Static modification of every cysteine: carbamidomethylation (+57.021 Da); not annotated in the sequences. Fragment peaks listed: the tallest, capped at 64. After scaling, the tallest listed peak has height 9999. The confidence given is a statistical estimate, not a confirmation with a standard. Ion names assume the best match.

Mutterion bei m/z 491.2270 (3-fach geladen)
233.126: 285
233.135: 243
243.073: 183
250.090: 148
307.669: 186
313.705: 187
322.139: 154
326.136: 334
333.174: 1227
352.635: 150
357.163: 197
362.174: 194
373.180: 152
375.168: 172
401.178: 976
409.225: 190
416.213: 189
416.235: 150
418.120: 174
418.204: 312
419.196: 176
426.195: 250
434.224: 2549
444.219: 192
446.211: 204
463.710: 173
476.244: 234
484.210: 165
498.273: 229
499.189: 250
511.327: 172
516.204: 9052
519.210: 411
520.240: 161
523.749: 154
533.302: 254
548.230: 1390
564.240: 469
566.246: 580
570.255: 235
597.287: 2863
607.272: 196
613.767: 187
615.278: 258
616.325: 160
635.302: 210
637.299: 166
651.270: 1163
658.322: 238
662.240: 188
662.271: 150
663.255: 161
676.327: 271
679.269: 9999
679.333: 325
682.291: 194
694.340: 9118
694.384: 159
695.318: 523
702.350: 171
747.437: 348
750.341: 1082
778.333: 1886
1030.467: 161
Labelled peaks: 679.269 b5; 694.340 y6; 516.204 b4; 597.287 y5; 434.224 y4; 778.333 b6; 548.230 PYTGE internal; 333.174 y3; 651.270 a5; 750.341 a6; 401.178 b3; 564.240 REDY internal; 676.327 y6-H2O; 570.255 b9²⁺; 416.213 y4-H2O; 662.240 b5-NH3; 322.139 YTG internal; 373.180 a3; 250.090 b4-NH3²⁺
Rank 1: DREDYVPYTGEK
Certainty: confident
Elemental formula: C64H94N16O24
Theoretical neutral mass: 1470.6627 Da
Error: -2.4 ppm
Intensity explained: 81%
Bonds covered: 7 of 11
Protein match: Tropomodulin-3 (TMOD3, Q9NYL9)
Residues: 82-93
Species: Homo sapiens
Neutral mass: 1470.659 Da

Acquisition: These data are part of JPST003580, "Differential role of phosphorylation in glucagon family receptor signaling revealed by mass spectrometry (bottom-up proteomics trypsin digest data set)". Source organism: Homo sapiens. Enzyme used for proteolysis: trypsin.